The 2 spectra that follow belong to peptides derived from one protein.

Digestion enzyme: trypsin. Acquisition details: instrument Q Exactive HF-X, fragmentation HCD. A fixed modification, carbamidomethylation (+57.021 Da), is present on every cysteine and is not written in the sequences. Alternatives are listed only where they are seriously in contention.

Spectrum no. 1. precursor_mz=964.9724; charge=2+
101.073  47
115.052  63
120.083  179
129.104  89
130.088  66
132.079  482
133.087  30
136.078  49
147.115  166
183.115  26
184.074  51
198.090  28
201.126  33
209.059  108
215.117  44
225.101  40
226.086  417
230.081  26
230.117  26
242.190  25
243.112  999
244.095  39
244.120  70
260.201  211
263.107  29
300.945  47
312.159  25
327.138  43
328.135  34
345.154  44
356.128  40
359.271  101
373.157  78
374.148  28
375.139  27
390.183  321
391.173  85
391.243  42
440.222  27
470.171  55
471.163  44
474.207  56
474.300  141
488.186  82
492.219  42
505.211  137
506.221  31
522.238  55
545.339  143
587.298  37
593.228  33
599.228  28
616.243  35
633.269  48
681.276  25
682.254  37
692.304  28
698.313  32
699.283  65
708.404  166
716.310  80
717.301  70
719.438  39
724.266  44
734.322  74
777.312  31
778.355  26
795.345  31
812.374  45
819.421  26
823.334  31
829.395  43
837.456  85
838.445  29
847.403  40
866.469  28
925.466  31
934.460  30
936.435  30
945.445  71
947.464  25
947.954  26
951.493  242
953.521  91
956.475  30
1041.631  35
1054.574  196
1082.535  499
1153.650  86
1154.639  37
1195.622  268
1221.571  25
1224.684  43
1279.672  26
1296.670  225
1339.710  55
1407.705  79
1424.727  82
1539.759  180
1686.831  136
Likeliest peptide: NQFDQTIMNEYADVLK
Probability correct: 99%
Assignments:
- y1, 147.115
- y2, 260.201
- y3, 359.271
- y4, 474.300
- y5, 545.339
- y6, 708.404
- y7, 837.456
- y8, 951.493
- y9, 1082.535
- y10, 1195.622
- y11, 1296.670
- y12, 1424.727
- y13, 1539.759
- y14, 1686.831
- b2, 243.112
- b3, 390.183
- b4, 505.211
- b5, 633.269
- b6, 734.322
- b7, 847.403
- y1-H2O, 129.104
- y1-NH3, 130.088
- y2-H2O, 242.190
- y8-NH3, 934.460
- y12-NH3, 1407.705
- b2-H2O, 225.101
- b2-NH3, 226.086
- b3-NH3, 373.157
- b4-NH3, 488.186
- b5-NH3, 616.243
- b6-H2O, 716.310
- b6-NH3, 717.301
- b7-H2O, 829.395
- a2, 215.117
- internal QT, 230.117
- internal DQ, 244.095
- internal FD, 263.107
- internal MNE, 375.139
- internal FDQT, 492.219
- Imm-Q, 101.073
- Imm-F, 120.083
- Imm-Y, 136.078

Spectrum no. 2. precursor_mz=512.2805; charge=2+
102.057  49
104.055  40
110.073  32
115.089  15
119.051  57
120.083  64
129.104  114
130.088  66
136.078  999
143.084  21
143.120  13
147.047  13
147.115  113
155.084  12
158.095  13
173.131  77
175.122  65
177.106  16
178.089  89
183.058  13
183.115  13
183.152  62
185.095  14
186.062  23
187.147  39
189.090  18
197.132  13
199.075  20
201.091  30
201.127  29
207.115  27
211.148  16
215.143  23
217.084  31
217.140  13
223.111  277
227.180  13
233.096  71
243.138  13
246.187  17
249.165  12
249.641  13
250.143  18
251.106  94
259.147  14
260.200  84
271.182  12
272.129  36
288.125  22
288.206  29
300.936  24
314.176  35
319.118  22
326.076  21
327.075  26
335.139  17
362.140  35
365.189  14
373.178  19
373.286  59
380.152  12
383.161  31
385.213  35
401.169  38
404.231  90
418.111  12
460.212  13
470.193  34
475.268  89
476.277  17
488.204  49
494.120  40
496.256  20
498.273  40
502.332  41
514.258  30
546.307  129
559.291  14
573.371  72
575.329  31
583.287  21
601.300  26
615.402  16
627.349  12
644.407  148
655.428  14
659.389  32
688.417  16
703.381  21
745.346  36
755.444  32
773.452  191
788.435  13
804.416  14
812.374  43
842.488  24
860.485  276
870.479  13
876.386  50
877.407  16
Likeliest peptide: YSEAAEILK
Probability correct: 99%
Assignments:
- y1, 147.115
- y2, 260.200
- y3, 373.286
- y4, 502.332
- y5, 573.371
- y6, 644.407
- y7, 773.452
- y8, 860.485
- b2, 251.106
- b3, 380.152
- y1-H2O, 129.104
- y1-NH3, 130.088
- y7-H2O, 755.444
- b2-H2O, 233.096
- b3-H2O, 362.140
- a2, 223.111
- internal AA-CO, 115.089
- internal AA, 143.084
- internal SE-CO, 189.090
- internal SE-H2O, 199.075
- internal EA, 201.091
- internal EI-CO, 215.143
- internal SE, 217.084
- internal IL, 227.180
- internal EI, 243.138
- internal EAA, 272.129
- internal SEA, 288.125
- internal AEI, 314.176
- internal AAEI, 385.213
- internal EAAE, 401.169
- Imm-E, 102.057
- Imm-Y, 136.078

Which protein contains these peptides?
3D-(3,5/4)-trihydroxycyclohexane-1,2-dione acylhydrolase (Decyclizing) (iolD, A0A1D2LCV4, Brochothrix thermosphacta).

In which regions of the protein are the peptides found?
YSEAAEILK (242-250), NQFDQTIMNEYADVLK (397-412).

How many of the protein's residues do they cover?
Of 635 residues, they cover 25 (4%).